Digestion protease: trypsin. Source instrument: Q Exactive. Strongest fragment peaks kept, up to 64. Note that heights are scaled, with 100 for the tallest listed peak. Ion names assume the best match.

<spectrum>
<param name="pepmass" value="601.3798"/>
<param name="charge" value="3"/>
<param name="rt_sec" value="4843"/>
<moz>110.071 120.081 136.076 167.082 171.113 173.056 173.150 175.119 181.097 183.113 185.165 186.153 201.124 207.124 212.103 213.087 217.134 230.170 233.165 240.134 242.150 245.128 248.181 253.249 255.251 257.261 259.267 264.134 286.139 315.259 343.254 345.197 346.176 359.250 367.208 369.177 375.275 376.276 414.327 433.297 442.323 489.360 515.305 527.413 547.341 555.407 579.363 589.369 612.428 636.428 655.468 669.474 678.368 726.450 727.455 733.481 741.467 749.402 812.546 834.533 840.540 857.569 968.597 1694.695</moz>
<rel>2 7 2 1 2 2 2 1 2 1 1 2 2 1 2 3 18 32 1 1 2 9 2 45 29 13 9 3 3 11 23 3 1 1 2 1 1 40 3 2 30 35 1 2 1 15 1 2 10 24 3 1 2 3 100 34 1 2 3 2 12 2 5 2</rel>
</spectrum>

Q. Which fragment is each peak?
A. y1 = 376.276, y2 = 489.360, y3 = 636.428, y4 = 733.481, y5 = 834.533, b1 = 343.254, b2 = 442.323, b3 = 555.407, b4 = 612.428, b5 = 727.455, b6 = 840.540, b7 = 968.597, y1-NH3 = 359.250, a1 = 315.259, a2 = 414.327, a3 = 527.413, a6 = 812.546, LG internal = 171.113, GD internal = 173.056, PF-CO internal = 217.134, LQ internal = 242.150, PF internal = 245.128, LGD internal = 286.139, TPF internal = 346.176, Imm-F = 120.081, cleaved tag = 230.170

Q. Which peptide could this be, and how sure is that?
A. (tmt)-IVLGDLQTPFIK(tmt)
Est. probability: 99%

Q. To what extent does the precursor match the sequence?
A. From the calculated m/z, 601.3779, an error of +3.1 ppm follows.

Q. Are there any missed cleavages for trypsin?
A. The peptide contains none.